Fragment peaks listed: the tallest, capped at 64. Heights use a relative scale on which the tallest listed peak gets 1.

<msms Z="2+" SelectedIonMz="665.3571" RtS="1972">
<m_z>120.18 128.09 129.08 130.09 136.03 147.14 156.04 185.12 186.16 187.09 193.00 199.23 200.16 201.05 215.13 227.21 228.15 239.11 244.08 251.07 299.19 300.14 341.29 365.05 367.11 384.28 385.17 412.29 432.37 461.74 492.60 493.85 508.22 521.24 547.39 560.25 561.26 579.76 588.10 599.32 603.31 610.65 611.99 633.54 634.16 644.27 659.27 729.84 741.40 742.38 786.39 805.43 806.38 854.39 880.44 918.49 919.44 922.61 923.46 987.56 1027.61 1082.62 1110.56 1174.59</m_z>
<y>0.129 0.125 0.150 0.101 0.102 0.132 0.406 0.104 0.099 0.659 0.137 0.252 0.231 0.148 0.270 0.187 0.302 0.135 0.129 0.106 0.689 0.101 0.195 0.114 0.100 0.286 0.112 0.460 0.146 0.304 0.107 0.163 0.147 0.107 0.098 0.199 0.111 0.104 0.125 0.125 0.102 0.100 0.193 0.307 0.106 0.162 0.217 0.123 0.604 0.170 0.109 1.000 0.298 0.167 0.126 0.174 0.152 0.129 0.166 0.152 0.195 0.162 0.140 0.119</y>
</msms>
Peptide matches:
1) LANIIPM[Oxidation]EDAVK (99%)
Elemental formula: C58H100N14O19S
Monoisotopic mass: 1328.7010 Da
Explained intensity: 31%
Bond coverage: 6 of 11
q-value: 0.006
From protein: Pyruvate:ferredoxin oxidoreductase (Ccel_1164, B8I021)
Species: Ruminiclostridium cellulolyticum
Order taken from the database: L1-A2, P6-E8, D9-V11
Explained peaks: {"y1-H2O": 129.08, "y1": 147.14, "b2": 185.12, "y2-H2O": 228.15, "b3": 299.19, "a4": 384.28, "b4": 412.29, "y4": 432.37, "b5-NH3": 508.22, "y7": 805.43, "y7 M+1": 806.38, "b8-H2O": 880.44, "y8": 918.49}

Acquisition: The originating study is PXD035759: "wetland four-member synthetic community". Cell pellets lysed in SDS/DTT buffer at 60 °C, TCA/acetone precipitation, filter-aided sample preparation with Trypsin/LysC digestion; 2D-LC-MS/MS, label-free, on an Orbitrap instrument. Proteins were subjected to digestion with trypsin. Acquired on LTQ Orbitrap Elite with HCD. Expect fragment mass errors of up to 0.5 m/z.